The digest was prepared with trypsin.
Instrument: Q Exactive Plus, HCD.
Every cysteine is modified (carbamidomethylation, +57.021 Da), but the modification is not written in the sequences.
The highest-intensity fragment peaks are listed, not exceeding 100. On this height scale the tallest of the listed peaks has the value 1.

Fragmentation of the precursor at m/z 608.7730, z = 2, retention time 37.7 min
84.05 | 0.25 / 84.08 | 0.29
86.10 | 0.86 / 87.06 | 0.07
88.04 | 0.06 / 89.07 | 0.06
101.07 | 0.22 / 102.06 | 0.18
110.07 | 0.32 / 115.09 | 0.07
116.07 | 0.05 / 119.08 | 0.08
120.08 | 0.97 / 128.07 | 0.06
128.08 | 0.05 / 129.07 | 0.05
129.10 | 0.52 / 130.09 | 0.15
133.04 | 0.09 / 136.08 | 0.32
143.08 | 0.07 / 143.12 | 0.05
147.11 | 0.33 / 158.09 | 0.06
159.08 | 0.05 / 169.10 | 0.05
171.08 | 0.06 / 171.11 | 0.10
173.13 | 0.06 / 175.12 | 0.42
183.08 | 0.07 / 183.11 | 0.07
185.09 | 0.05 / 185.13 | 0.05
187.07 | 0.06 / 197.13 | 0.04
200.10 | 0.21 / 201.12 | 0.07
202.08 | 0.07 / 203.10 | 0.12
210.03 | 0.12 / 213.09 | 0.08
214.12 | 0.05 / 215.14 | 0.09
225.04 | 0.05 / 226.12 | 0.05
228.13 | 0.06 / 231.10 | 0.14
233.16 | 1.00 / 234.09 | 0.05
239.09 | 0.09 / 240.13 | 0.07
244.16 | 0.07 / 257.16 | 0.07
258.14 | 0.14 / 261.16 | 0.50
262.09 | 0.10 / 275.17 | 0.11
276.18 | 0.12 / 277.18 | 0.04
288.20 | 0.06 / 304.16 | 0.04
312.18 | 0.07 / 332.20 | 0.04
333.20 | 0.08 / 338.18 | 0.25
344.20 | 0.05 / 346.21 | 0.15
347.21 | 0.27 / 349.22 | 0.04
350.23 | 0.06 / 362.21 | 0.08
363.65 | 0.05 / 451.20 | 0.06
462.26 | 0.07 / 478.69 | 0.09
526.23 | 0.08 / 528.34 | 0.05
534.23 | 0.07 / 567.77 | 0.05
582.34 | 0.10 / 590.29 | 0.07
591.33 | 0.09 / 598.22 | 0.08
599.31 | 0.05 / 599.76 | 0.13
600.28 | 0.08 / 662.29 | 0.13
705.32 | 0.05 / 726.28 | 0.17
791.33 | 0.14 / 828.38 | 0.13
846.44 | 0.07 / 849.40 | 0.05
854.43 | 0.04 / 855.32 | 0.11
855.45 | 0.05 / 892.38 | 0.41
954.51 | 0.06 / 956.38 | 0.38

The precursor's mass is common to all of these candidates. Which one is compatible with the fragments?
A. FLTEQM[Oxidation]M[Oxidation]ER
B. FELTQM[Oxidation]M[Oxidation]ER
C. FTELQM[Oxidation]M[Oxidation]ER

A. Count the b and y ions that match: 9 for A, 6 for B and 6 for C.

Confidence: very high
What each peak is:
233.16 a2
120.08 imm F
86.10 imm L/I
261.16 b2
175.12 y1
892.38 y7-CH4SO
956.38 y7
84.05 imm E-H2O
101.07 imm Q
102.06 imm E
726.28 y5
791.33 y6-CH4SO
599.76 precursor-H2O(2+)
662.29 y5-CH4SO
478.69 y7(2+)
526.23 y8-H2O(2+)
362.21 b3
534.23 y4-CH4SO
451.20 y3
158.09 y1-NH3
363.65 y5(2+)
344.20 b3-H2O
304.16 y2